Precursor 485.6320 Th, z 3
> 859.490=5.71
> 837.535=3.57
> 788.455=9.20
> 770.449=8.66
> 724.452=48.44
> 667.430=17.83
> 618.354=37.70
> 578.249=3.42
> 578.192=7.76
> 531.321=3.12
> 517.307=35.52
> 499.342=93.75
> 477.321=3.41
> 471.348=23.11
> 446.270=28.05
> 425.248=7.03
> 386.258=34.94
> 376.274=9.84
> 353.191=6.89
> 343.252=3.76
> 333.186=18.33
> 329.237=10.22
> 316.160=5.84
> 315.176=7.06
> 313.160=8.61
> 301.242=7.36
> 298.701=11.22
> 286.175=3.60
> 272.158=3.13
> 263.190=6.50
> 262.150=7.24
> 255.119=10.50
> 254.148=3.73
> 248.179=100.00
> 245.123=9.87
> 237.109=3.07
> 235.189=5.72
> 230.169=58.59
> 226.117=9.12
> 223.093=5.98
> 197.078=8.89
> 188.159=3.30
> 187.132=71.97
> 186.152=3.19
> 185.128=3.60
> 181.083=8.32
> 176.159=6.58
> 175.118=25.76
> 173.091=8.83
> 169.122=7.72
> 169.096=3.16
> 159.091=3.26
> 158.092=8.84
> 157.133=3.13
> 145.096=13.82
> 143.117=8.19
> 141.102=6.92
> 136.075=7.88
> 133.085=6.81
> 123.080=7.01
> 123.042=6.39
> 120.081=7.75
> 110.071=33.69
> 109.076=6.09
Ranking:
  [TMT6plex]-VGLPAGLTALASR (prob. 99%)
PTMs: a TMT 6/10/11-plex tag on the N-terminus
Cleavages seen: 12 of 12
Interpreted peaks: 175.12 (y1) | 262.15 (y2) | 333.19 (y3) | 446.27 (y4) | 517.31 (y5) | 618.35 (y6) | 788.46 (y8) | 859.49 (y9) | 329.24 (b1) | 386.26 (b2) | 499.34 (b3) | 667.43 (b5) | 724.45 (b6) | 837.54 (b7) | 158.09 (y1-17) | 245.12 (y2-17) | 315.18 (y3-18) | 316.16 (y3-17) | 770.45 (y8-18) | 301.24 (a1) | 471.35 (a3) | 141.10 (PA-28 internal) | 145.10 (TA-28 internal) | 157.13 (AL-28 internal) | 169.10 (PA internal) | 173.09 (TA internal) | 185.13 (AL internal) | 226.12 (PAG internal) | 254.15 (GLT-18 internal) | 272.16 (GLT internal) | 286.18 (LTA internal) | 230.17 (cleaved tag)

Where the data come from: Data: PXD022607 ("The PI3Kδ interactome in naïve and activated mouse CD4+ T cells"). The sample is from Mus musculus. The sample: material: CD4+ T cell blasts; extract: streptavidin affinity purification; mixed: p110δ-AviTag vs control pull-down, unstimulated vs TCR-stimulated. Cleavage enzyme: trypsin. MS/MS on Q Exactive Plus, fragmentation by HCD.